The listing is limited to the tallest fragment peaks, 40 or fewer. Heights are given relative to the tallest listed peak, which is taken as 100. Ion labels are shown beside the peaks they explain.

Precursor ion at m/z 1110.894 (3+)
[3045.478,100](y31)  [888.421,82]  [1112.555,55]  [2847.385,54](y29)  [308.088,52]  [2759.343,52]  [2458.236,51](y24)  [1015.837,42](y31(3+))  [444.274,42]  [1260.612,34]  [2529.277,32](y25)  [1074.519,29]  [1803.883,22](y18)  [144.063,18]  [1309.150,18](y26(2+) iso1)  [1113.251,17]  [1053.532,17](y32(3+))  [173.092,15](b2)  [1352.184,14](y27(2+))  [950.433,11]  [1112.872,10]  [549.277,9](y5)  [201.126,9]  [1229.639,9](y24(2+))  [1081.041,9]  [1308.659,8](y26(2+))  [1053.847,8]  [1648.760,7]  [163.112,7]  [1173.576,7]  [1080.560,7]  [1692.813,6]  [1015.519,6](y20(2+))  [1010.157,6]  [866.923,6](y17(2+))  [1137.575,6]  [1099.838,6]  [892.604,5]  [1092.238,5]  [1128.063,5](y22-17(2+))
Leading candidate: TALPTSGSSAGELELLAGEVPARSPGAFDMSGVR
Match probability: 0.90
Alternative assignments: none
Modified residues: none; Elemental formula: C142H232N40O50S; Intensity explained: 45%; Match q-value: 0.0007; Protein match: Epsin-1 (EPN1, Q9Y6I3); Protein's organism: Homo sapiens

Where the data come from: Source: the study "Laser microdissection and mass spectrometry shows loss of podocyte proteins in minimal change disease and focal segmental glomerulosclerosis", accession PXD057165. In terms of species, the sample is from Homo sapiens. The sample: material: kidney glomeruli (laser-microdissected, FFPE biopsy); clinical group: primary focal segmental glomerulosclerosis. The peptides result from digestion with trypsin. These spectra were measured on Q Exactive.